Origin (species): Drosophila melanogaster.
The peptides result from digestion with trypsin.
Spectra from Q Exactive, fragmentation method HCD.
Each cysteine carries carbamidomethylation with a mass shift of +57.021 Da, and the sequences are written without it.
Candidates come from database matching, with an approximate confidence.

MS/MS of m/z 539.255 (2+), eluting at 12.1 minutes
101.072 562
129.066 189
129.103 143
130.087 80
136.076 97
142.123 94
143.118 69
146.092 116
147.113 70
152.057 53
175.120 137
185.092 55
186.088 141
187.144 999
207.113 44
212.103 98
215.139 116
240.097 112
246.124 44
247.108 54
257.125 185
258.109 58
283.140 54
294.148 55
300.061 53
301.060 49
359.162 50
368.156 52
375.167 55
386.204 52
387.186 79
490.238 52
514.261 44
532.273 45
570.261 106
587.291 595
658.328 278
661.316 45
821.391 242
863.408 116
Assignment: AGQYAPNNSR
Estimated confidence: 99%
Not ruled out: none in contention
Mods: none
Elemental formula: C44H68N16O16
Monoisotopic mass: 1076.4999 Da
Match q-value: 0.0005
Protein match: Angiotensin-converting enzyme-related protein (Acer, Q9VLJ6)
Location: 533-542
Taxon: Drosophila melanogaster
Labelled peaks:
101.072 562 a2
129.066 189 b2
129.103 143 none
130.087 80 none
136.076 97 imm(Y)
142.123 94 none
143.118 69 none
146.092 116 none
147.113 70 none
152.057 53 none
175.120 137 y1
185.092 55 none
186.088 141 internal GQ
187.144 999 none
207.113 44 none
212.103 98 internal PN
215.139 116 none
240.097 112 b3-NH3
246.124 44 none
247.108 54 none
257.125 185 b3
258.109 58 none
283.140 54 internal APN
294.148 55 y5²⁺
300.061 53 none
301.060 49 none
359.162 50 none
368.156 52 none
375.167 55 none
386.204 52 none
387.186 79 none
490.238 52 y4
514.261 44 none
532.273 45 none
570.261 106 none
587.291 595 y5
658.328 278 y6
661.316 45 none
821.391 242 y7
863.408 116 none